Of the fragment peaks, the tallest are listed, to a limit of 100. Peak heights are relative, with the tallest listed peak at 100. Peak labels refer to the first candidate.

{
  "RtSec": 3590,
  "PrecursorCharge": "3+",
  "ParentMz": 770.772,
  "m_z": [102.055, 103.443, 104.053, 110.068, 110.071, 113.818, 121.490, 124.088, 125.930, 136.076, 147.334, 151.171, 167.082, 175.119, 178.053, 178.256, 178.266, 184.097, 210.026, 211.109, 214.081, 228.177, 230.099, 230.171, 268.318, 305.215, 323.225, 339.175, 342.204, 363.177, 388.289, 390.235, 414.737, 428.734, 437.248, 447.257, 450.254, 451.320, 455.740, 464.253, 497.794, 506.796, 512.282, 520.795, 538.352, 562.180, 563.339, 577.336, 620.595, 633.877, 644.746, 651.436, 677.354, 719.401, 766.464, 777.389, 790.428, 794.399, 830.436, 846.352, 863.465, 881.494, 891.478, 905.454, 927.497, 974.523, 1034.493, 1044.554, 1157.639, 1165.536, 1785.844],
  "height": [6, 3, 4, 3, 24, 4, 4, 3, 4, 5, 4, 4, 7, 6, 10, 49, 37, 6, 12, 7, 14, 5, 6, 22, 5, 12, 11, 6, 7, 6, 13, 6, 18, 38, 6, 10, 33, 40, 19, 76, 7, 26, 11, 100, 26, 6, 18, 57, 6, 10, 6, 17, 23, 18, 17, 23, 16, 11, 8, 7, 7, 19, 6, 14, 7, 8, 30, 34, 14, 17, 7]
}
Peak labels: y1 = 451.320, y2 = 538.352, y3 = 651.436, y4 = 766.464, y5 = 881.494, y6 = 1044.554, y7 = 1157.639, b4 = 719.401, b5 2+ = 428.734, b6 = 927.497, b6 2+ = 464.253, b7 2+ = 520.795, b8 2+ = 577.336, b9 2+ = 633.877, b12 2+ = 830.436, b6-NH3 2+ = 455.740, b7-NH3 2+ = 512.282, Imm-H = 110.071, Imm-Y = 136.076, intact tag = 305.215
Top candidate: DNGK[+304.2071]HALIIYDDLSK[+304.2071] [99%]
Modifications: a TMTpro tag on K4 and a TMTpro tag on K15; Calculated monoisotopic mass: 2309.2876 Da; Matched intensity: 49%; Species: Mus musculus; Observed mass: 2309.294 Da

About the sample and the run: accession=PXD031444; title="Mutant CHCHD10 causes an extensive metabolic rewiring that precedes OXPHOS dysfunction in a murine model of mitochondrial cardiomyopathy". Organism: Mus musculus. The peptides result from digestion with trypsin. Instrument used: Orbitrap Fusion Lumos. Fragmentation used: HCD.